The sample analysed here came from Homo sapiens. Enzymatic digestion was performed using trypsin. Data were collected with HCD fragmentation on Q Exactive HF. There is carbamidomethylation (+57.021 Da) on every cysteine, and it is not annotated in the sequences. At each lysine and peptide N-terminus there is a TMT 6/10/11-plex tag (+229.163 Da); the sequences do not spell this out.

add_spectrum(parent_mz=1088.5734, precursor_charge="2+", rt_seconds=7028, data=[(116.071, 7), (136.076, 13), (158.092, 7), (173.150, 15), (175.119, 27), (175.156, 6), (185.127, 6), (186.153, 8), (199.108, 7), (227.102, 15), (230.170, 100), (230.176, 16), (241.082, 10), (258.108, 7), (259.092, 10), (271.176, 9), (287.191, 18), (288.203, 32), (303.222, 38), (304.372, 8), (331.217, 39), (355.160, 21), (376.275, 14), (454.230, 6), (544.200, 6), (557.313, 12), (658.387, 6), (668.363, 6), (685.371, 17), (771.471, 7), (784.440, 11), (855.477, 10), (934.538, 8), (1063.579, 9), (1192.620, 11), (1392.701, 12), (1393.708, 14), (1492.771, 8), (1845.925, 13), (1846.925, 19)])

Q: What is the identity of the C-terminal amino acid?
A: Arginine, written R.

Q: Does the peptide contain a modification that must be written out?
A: None.

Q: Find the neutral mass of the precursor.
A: It is 2175.132 Da, since (m/z − 1.00728) × 2 gives that value.

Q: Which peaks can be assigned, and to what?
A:
230.170	cleaved tag
331.217	b1
303.222	a1
288.203	y2
175.119	y1
355.160	internal-PEQ
1846.925	y15 M+1
685.371	b4
227.102	internal-PE
1393.708	y11 M+1
136.076	immonium Y
1845.925	y15
557.313	b3
1392.701	y11
1192.620	y9
784.440	b5
259.092	internal-EE
855.477	b6
241.082	internal-EE-H2O
1063.579	y8
271.176	y2-NH3
934.538	y7
771.471	y6
258.108	internal-EQ
199.108	internal-PE-CO
158.092	y1-NH3
454.230	internal-PEQV
658.387	y5

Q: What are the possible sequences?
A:
1. TPEQVAEEEYLLQELR | high

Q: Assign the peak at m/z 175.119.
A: At m/z 175.119: y1, corresponding to the last residue (R), charge 1+.

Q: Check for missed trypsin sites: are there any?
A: No, none.